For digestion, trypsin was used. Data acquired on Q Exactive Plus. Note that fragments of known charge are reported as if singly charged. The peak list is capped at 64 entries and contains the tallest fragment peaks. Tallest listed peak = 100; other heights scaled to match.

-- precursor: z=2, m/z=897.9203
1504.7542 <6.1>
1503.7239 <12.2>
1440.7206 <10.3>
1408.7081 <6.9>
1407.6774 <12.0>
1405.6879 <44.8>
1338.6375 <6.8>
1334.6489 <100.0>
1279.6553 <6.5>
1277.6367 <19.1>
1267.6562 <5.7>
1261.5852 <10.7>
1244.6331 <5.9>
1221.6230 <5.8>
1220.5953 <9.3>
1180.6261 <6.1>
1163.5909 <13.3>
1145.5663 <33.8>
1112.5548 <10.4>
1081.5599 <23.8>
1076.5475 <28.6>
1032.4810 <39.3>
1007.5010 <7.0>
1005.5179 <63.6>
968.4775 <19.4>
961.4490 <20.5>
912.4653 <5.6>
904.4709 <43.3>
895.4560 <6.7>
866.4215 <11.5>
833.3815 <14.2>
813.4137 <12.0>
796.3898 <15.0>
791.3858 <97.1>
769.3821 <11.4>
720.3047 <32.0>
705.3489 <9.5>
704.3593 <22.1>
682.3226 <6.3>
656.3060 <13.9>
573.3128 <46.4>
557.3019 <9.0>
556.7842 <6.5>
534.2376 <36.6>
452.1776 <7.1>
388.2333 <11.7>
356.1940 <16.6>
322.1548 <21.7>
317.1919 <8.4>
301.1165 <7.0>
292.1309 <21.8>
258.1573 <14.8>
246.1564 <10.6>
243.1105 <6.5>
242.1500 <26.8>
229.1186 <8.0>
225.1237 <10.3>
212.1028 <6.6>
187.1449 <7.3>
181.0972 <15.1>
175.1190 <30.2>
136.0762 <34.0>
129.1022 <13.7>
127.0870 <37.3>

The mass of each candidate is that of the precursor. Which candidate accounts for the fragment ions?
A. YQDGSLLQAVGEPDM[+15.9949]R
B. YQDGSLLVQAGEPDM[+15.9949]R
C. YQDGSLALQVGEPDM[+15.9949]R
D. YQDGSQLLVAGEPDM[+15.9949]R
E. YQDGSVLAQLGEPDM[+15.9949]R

The answer is E, YQDGSVLAQLGEPDM[+15.9949]R. Matched b and y ions by option: 8 for A, 8 for B, 8 for C, 8 for D and 12 for E.

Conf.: almost certain, 99%
Peak identities:
mz,ion
175.1190,y1
322.1548,y2
534.2376,y4
720.3047,y6
833.3815,y7
961.4490,y8
1032.4810,y9
1145.5663,y10
1244.6331,y11
1503.7239,y14
292.1309,b2
1261.5852,b12
258.1573,y2-CH4SO
656.3060,y6-CH4SO
769.3821,y7-CH4SO
968.4775,y9-CH4SO
1081.5599,y10-CH4SO
1180.6261,y11-CH4SO
1267.6562,y12-CH4SO
301.1165,int(QDG)
136.0762,immonium Y